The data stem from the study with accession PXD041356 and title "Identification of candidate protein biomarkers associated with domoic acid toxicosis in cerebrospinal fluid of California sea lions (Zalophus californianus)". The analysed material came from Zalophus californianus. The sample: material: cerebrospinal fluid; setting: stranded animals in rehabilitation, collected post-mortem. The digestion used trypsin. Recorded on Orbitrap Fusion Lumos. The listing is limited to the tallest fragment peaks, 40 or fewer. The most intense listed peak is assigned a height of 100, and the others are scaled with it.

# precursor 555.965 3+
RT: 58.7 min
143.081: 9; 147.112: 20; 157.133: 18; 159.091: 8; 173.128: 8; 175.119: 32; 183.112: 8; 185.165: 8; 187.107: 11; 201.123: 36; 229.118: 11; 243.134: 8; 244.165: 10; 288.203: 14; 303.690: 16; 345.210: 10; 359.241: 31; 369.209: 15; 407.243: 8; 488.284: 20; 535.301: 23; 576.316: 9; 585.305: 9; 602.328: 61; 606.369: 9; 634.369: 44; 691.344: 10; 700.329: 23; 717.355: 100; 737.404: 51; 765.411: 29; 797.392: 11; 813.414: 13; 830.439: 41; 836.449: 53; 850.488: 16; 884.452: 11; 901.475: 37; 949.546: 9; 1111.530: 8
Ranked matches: {"GVLHQVMALDNEALR": "99%"}
Mods: none
Formula: C71H120N22O22S
Matched intensity: 69%
Bond coverage: 11 of 14
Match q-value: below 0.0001
From protein: DnaJ homolog subfamily C member 11 (DNAJC11, A0A6J2E413)
Measured neutral mass: 1664.873 Da
Residues whose order the peaks leave open: G1-H4
Peaks accounted for:
y1: 175.119
int(LD-CO): 201.123
int(LD): 229.118
y2: 288.203
y3: 359.241
b4: 407.243
y4: 488.284
b5: 535.301
y5-NH3: 585.305
y5: 602.328
b6: 634.369
y6-NH3: 700.329
y6: 717.355
b7: 765.411
y7-NH3: 813.414
y7: 830.439
b8: 836.449
y8-NH3: 884.452
y8: 901.475